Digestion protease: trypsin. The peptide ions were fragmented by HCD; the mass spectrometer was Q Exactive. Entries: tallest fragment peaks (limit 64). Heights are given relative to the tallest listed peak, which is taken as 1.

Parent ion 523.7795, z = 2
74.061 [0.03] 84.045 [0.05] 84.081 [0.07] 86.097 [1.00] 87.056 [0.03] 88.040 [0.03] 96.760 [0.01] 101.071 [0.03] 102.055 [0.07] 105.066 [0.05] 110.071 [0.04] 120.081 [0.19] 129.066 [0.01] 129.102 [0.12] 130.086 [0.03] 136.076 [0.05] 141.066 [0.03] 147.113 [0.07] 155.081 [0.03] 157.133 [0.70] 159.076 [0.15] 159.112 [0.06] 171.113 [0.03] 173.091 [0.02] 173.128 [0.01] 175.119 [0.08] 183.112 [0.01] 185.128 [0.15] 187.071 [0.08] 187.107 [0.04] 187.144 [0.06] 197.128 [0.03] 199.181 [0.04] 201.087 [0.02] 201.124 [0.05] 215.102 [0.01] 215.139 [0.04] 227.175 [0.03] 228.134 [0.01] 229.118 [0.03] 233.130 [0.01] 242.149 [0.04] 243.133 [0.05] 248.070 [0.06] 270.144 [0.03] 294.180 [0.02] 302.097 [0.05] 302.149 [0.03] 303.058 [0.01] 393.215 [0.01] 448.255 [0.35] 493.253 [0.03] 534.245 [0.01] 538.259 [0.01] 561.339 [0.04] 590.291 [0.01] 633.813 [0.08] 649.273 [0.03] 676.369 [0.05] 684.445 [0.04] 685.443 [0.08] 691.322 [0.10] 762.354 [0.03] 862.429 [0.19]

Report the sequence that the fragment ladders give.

The precursor sits at m/z 523.7795 with charge 2+, so the neutral mass is 1045.544 Da.

y series read C-terminus first; origin at water plus a proton (19.018):
y1 147.113: +128.095 = K
y2 294.180: +147.067 = F
y4 448.255: +154.075 = a gap that could be G + P
y5 561.339: +113.084 = L/I
y6 676.369: +115.030 = D
y? 862.429: +186.060 = a gap that could be W, or A + D, or E + G
Between the last y ion and the whole peptide (MH+): 184.12 = a gap that could be A + L/I

In the b series, reading runs from the N-terminus and begins at a proton (1.007):
b2 185.128: +184.121 = a gap that could be A + L/I
b3 242.149: +57.021 = G

Across the two ladders, b 242.149 to the complement of y 676.369: 129.04 = E

Reading, N- to C-terminus: <184.121>GEDL<154.075>FK (unresolved stretches are given as masses). L = Leu or Ile.

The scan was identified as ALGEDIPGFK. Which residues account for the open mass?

184.121 Da is AL, whose residues add up to 184.121.
154.075 Da is PG, whose residues add up to 154.074.
The whole peptide comes to 1045.544 Da, against 1045.544 measured.

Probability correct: 99%
Fragment matches:
| m/z | ion |
|---|---|
| 84.05 | immonium E-H2O |
| 84.08 | immonium K-NH3 |
| 86.10 | immonium L/I |
| 88.04 | immonium D |
| 102.06 | immonium E |
| 120.08 | immonium F |
| 129.10 | y1-H2O |
| 130.09 | y1-NH3 |
| 147.11 | y1 |
| 155.08 | int(PG) |
| 157.13 | a2 |
| 159.08 | int(GE-CO) |
| 171.11 | int(LG) |
| 185.13 | b2 |
| 187.07 | int(GE) |
| 201.12 | int(DI-CO) |
| 229.12 | int(DI) |
| 242.15 | b3 |
| 294.18 | y2 |
| 302.10 | int(GED) |
| 302.15 | int(PGF) |
| 448.26 | y4 |
| 561.34 | y5 |
| 676.37 | y6 |
| 862.43 | y8 |